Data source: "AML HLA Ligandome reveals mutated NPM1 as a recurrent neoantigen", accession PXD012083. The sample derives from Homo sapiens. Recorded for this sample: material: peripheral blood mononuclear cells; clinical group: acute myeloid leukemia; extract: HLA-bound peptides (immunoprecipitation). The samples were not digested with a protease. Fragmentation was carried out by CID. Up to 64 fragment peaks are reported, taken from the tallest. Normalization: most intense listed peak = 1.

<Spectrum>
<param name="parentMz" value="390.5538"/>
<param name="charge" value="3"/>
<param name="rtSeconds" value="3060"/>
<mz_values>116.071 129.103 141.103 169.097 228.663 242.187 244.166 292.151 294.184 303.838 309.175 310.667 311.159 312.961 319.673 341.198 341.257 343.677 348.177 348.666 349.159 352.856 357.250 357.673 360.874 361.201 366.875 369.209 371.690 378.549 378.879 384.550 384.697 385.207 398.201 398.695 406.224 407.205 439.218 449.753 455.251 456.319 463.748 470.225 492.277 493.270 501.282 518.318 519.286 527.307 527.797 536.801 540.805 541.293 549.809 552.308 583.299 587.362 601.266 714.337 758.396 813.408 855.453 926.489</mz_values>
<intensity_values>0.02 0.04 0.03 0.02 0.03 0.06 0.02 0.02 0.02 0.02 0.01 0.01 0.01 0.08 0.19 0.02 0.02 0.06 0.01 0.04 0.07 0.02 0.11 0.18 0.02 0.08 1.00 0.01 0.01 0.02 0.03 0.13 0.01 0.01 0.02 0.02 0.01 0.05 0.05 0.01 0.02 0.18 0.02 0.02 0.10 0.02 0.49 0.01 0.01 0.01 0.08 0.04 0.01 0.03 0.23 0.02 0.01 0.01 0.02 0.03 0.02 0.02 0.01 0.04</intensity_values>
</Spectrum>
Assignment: APSRNGMVLKP
Confidence in the match: 0.99
PTMs: none
Elemental formula: C50H88N16O14S
Monoisotopic mass: 1168.6387 Da
Backbone bonds with an ion: 7 of 10
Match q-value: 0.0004
Order taken from the database: S3-G6
Fragment matches: 116.071 -> y1, 244.166 -> y2, 357.250 -> y3, 456.319 -> y4, 228.663 -> y4++, 587.362 -> y5, 294.184 -> y5++, 501.282 -> y9++, 549.809 -> y10++, 366.875 -> y10+++, 169.097 -> b2, 583.299 -> b6, 292.151 -> b6++, 714.337 -> b7, 357.673 -> b7++, 813.408 -> b8, 407.205 -> b8++, 926.489 -> b9, 463.748 -> b9++, 527.797 -> b10++, 492.277 -> y9-H2O++, 540.805 -> y10-H2O++, 541.293 -> y10-NH3++, 348.666 -> b7-H2O++, 349.159 -> b7-NH3++, 398.201 -> b8-H2O++, 398.695 -> b8-NH3++, 519.286 -> b10-NH3++, 141.103 -> a2, 384.550 -> precursor-H2O+++, 242.187 -> int LK, 341.257 -> int VLK